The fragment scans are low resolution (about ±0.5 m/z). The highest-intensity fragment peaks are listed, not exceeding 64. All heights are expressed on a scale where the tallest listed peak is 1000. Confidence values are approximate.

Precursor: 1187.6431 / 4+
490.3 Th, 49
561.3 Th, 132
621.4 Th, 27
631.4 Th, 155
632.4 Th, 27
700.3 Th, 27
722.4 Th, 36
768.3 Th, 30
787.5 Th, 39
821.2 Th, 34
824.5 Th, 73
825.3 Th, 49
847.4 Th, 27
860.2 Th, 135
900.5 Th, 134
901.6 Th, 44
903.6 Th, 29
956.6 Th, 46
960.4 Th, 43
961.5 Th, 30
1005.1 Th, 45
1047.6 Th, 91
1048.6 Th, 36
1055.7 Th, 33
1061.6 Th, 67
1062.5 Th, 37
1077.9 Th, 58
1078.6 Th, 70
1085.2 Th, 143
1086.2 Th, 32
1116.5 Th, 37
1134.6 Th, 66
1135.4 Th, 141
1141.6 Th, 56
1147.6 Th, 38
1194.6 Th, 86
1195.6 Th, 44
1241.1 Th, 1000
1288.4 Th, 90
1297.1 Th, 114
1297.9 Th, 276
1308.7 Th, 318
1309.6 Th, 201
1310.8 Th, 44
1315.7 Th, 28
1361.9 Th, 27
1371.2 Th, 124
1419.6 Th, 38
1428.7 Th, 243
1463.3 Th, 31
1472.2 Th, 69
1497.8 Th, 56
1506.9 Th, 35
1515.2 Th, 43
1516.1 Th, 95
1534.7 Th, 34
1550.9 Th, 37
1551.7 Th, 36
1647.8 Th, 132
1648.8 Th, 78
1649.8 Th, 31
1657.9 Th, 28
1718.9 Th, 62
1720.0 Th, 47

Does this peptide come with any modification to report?
Yes, modified as follows: a TMT 6/10/11-plex tag on the N-terminus, carbamidomethylation on C32 and a TMT 6/10/11-plex tag on K38.

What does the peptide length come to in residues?
Its length is 38 residues.

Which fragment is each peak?
631.4 is y3 +VRK(+229.16) | 956.6 is y6 +PID | 1116.5 is y7 +C(+57.02) | 1315.7 is y9 +QA | 1657.9 is y12 +QTI | 1085.2 is y17 2+ | 1241.1 is y20 2+ +TPL | 1297.1 is y21 2+ +L | 1371.2 is y22 2+ +F | 1515.2 is y25 2+ +SSD | 1550.9 is y26 2+ +A | 490.3 is b2 +(+229.16)-FL | 561.3 is b3 +A | 787.5 is b5 +PE | 900.5 is b6 +I | 1047.6 is b7 +F | 1194.6 is b8 +F | 1308.7 is b9 +N | 1534.7 is b11 +PE | 1647.8 is b12 +I | 1718.9 is b13 +A | 860.2 is b13 2+ | 1288.4 is y21-H2O 2+ | 1428.7 is y10 or y23 2+ | 632.4 is y3 isotope | 901.6 is b6 isotope | 1048.6 is b7 isotope | 1195.6 is b8 isotope | 1309.6 is b9 isotope | 1648.8 is b12 isotope | 1720.0 is b13 isotope

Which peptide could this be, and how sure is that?
1. (+229.16)-FLAPEIFFNPEIASSDFLTPLPTVVDQTIQAC(+57.02)PIDVRK(+229.16) (high, 99%)

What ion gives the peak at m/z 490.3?
mz=490.3; ion=b2; description=the first 2 residues (FL), charge 1+